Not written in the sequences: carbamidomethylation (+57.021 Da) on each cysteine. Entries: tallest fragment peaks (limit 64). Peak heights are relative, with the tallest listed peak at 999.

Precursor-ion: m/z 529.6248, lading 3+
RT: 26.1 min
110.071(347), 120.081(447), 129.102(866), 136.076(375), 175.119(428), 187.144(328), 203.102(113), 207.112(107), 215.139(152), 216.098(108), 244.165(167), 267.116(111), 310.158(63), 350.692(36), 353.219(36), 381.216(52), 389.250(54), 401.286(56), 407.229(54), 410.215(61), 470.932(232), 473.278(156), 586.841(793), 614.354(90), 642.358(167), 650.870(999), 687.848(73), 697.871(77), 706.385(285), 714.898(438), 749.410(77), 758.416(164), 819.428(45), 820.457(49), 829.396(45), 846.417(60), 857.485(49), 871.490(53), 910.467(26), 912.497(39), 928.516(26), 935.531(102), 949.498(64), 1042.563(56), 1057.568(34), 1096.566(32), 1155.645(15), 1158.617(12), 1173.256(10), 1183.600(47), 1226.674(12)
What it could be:
1. ASQQINALRSEITR | 99%
Chemical formula: C65H115N23O23
Calculated mass: 1585.8536 Da
Precursor error: -0.7 ppm
Bonds covered: 8 of 13
Taxon: Homo sapiens
Neutral mass: 1585.853 Da
Annotation: y11(2+) 650.870, y10(2+) 586.841, y12(2+) 714.898, y1 175.119, int(IT-CO) 187.144, y12-NH3(2+) 706.385, y11-NH3(2+) 642.358, y13(2+) 758.416, y8(2+) 473.278, int(IT) 215.139, int(SQ) 216.098, b13-H2O(2+) 697.871, y13-H2O(2+) 749.410, y9-NH3 1042.563, y3 389.250, y6(2+) 381.216, y7-NH3 857.485, y8-NH3 928.516, y10-NH3 1155.645

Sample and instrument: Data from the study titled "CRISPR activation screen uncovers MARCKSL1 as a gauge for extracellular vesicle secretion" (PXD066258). This one is from Homo sapiens. Proteolysis: trypsin. Fragmentation: HCD.